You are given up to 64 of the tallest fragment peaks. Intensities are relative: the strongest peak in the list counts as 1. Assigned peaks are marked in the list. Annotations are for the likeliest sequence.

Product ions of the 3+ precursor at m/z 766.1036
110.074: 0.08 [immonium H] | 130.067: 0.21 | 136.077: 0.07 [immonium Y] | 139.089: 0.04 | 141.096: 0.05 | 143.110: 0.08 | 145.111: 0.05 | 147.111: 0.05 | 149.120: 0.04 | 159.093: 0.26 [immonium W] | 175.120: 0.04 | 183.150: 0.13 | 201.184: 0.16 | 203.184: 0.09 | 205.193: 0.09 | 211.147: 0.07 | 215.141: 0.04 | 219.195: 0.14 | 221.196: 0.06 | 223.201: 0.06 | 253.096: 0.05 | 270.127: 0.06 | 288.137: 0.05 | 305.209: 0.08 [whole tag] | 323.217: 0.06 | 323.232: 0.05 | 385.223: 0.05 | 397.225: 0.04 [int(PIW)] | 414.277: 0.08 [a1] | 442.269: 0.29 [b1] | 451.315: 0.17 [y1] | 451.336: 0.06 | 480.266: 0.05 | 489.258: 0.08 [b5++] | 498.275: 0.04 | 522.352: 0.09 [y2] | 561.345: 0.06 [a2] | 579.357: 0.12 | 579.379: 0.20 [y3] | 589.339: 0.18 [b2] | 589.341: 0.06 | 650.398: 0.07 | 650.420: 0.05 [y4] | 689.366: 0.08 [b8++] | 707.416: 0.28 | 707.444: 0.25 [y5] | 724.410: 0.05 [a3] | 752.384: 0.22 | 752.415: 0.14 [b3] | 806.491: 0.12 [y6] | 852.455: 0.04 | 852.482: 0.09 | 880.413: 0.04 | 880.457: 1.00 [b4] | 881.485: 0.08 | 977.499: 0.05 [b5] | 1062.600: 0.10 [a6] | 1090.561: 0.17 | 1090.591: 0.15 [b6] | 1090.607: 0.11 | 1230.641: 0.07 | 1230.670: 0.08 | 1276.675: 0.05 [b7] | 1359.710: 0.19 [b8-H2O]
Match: (itraq8)-HFYQPIWTLVGAGAK(itraq8) (confidence 0.99)
Molecular formula: C96[13C]14H166N26[15N]2O25
Mass error: -4.3 ppm
Intensity explained: 54%
Backbone bonds with an ion: 14 of 14
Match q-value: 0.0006
Source protein: FAD/NAD(P)-binding domain-containing protein (CBLIF, A0ABI7X8H4)
Residues: 157-171
Protein's organism: Felis catus

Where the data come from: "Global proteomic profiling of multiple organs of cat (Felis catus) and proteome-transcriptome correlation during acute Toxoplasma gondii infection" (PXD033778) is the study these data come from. The sample derives from Felis catus. Sample conditions: time: 7 days post-infection. The digestion used trypsin. Acquisition instrument: TripleTOF 5600.